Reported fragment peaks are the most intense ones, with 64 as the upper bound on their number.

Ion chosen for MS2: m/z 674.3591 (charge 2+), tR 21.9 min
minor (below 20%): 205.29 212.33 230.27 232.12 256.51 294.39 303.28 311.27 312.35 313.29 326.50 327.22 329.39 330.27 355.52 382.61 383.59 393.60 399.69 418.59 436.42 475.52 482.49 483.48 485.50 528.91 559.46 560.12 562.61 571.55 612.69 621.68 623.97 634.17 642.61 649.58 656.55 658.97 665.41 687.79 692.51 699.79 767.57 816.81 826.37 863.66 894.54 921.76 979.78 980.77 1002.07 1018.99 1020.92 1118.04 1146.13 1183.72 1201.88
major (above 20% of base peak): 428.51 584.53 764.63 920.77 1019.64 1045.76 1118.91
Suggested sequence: TKVVGVDSSGDGVK (0.99)
Modified residues: none; Mass error: -0.4 ppm; Intensity explained: 76%; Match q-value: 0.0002; Order taken from the database: G12-V13
Labelled peaks: 212.33 b2-H2O; 230.27 b2; 303.28 y3; 311.27 b3-H2O; 329.39 b3; 418.59 y4; 428.51 b4; 475.52 y5; 485.50 b5; 560.12 y12 2+; 562.61 y6; 584.53 b6; 623.97 y13 2+; 649.58 y7; 665.41 precursor-H2O 2+; 699.79 b7; 764.63 y8; 863.66 y9; 920.77 y10; 921.76 y10 iso1; 1019.64 y11; 1045.76 b11; 1118.91 y12; 1183.72 b13-H2O; 1201.88 b13

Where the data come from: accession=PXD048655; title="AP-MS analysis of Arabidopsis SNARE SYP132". Organism: Arabidopsis thaliana. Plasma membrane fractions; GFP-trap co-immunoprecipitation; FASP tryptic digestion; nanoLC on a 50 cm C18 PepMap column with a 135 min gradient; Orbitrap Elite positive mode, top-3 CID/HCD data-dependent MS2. Conditions of this sample: material: plasma membrane fraction, GFP-trap co-immunoprecipitate. The peptides come from proteins digested with trypsin. Fragmentation was carried out by CID, with LTQ Orbitrap Elite as the instrument. MS2 resolution: low (0.5 m/z tolerance).